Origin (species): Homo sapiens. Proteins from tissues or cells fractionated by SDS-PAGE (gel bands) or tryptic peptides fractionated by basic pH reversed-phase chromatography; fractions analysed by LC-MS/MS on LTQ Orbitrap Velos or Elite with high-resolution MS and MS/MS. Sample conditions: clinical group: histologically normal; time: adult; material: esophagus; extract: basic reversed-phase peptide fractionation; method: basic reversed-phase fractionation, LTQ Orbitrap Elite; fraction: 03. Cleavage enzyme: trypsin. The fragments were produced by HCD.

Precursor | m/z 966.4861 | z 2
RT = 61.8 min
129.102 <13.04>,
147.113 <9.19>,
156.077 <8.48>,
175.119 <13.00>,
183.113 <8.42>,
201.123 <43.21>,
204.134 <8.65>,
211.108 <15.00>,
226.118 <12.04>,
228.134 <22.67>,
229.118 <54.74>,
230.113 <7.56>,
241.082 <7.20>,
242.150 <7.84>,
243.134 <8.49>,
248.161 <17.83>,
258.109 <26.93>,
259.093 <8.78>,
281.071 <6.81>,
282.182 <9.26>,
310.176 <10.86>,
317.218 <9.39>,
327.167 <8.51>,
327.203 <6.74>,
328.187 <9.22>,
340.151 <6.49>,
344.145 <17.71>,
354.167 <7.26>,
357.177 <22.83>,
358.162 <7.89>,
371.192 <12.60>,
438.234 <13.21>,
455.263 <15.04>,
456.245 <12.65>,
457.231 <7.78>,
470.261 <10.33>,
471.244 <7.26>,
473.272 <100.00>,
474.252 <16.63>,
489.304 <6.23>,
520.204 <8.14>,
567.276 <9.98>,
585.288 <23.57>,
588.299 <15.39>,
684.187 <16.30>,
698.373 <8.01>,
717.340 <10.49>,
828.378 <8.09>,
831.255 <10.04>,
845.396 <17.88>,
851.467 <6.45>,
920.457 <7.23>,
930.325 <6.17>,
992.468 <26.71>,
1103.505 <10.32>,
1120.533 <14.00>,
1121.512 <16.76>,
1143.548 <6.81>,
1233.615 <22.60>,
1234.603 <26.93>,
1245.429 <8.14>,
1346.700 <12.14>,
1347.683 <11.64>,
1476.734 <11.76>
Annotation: 147.113 [y1 +K] | 248.161 [y2 +T] | 473.272 [y4 +PQ] | 588.299 [y5 +D] | 717.340 [y6 +E] | 845.396 [y7 +Q] | 992.468 [y8 +F] | 1121.512 [y9 +Q[+0.9840]] | 1234.603 [y10 +L] | 1347.683 [y11 +I] | 1476.734 [y12 +E] | 229.118 [b2 +EV] | 328.187 [b3 +V] | 456.245 [b4 +Q] | 585.288 [b5 +E] | 698.373 [b6 +I] | 129.102 [y1-H2O] | 455.263 [y4-H2O] | 828.378 [y7-NH3] | 1103.505 [y9-H2O] | 211.108 [b2-H2O] | 310.176 [b3-H2O] | 438.234 [b4-H2O] | 567.276 [b5-H2O] | 201.123 [a2] | 226.118 [int. PQ] | 228.134 [int. VQ] | 230.113 [int. QT] | 243.134 [int. EI] | 258.109 [int. QE] | 327.167 [int. PQT] | 327.203 [int. VVQ] | 357.177 [int. VQE] | 371.192 [int. QEI] | 470.261 [int. VQEI] | 520.204 [int. FQED]
Proposed sequence: EVVQEILQ[+0.9840]FQEDPQTK
Certainty: good
Competing matches: EVVQEILQFQEDPQTK at M+1, speculative
Either deamidation, or the instrument picked a heavier isotope.
Modified residues: deamidation on Q8
Molecular formula: C85H134N20O31
Precursor error: +2.7 ppm
Explained intensity: 71%
Bonds covered: 13 of 15
Source protein: Periplakin (PPL, O60437)
Neutral mass: 1930.958 Da